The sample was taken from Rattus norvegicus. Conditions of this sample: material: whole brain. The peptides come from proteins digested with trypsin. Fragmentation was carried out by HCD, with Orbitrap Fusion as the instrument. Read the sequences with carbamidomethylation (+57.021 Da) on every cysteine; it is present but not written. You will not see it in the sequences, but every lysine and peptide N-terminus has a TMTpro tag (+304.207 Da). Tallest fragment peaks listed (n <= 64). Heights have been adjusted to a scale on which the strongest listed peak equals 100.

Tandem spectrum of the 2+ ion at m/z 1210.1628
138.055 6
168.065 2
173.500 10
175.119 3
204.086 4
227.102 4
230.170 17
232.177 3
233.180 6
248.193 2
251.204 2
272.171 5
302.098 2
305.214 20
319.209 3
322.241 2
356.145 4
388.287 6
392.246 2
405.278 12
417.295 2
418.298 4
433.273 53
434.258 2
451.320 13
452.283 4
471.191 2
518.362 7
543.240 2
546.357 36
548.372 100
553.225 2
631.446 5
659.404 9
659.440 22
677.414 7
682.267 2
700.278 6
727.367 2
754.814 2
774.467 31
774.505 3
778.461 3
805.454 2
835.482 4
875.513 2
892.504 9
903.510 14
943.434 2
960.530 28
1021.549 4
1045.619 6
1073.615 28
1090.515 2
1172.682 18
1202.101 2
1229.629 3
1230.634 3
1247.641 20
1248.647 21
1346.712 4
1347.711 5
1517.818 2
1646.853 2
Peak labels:
- 451.320: y1+
- 548.372: y2+
- 677.414: y3+
- 778.461: y4+
- 835.482: y5+
- 892.504: y6+
- 1021.549: y7+
- 1247.641: y9+
- 1346.712: y10+
- 433.273: b1+
- 546.357: b2+
- 659.440: b3+
- 774.467: b4+
- 903.510: b5+
- 960.530: b6+
- 1073.615: b7+
- 1172.682: b8+
- 659.404: y3-H2O+
- 1229.629: y9-H2O+
- 405.278: a1+
- 518.362: a2+
- 631.446: a3+
- 875.513: a5+
- 1045.619: a7+
- 227.102: internal-PE
- 302.098: internal-DEG
- 356.145: internal-PEE
- 305.214: whole tag
- 1230.634: y9-H2O+ M+1
- 1248.647: y9+ M+1
- 1347.711: y10+ M+1
What it could be:
1) QLIDEGIVPEEGGTEPK [0.99]
Modifications: only the fixed ones; Calculated monoisotopic mass: 2418.3139 Da; Precursor mass error: -1.2 ppm; Cleavages seen: 15 of 16; Protein: Zc3hc1 protein (Zc3hc1, B2RYM6); Stretches of unproven order: P9-E10